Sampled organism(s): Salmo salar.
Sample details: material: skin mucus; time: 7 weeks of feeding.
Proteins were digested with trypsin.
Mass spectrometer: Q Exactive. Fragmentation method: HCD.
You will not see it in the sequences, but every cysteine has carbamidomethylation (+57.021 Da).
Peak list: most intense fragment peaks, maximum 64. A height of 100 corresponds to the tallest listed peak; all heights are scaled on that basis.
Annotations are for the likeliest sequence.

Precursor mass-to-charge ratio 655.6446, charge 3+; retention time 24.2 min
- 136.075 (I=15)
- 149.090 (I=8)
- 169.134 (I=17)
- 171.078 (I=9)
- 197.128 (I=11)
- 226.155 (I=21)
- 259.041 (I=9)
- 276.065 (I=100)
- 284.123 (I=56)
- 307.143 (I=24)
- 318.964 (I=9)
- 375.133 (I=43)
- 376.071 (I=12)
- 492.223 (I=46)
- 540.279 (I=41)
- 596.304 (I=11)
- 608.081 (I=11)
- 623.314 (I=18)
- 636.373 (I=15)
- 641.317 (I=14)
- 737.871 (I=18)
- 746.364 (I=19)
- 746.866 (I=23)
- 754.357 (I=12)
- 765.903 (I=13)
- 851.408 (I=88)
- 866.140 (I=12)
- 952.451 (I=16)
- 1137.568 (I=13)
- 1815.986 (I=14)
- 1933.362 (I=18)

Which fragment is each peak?
307.143,y(2) +CK
492.223,y(4) +GQ
754.357,y(6) +VY
851.408,y(7) +P
952.451,y(8) +T
746.364,y(13)^2+
276.065,b(2) +DC
375.133,b(3) +V
169.134,int VP-CO
197.128,int VP
226.155,int PK
540.279,int PKAEN
136.075,imm. Y
746.866,y(13)^2+ 13C

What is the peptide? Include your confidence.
{"DCVVPKAENTPVYGQCK": 0.99}

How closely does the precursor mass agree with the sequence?
The mass error is -0.6 ppm, as the calculated m/z is 655.6450.

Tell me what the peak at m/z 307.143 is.
m/z 307.143 is identified as y(2), representing the last 2 residues (CK), charge 1+.

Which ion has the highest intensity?
m/z 276.065 is due to b(2), that is, the first 2 residues (DC), charge 1+.

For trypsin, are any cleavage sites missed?
Cleavage was missed after K6, for a total of 1.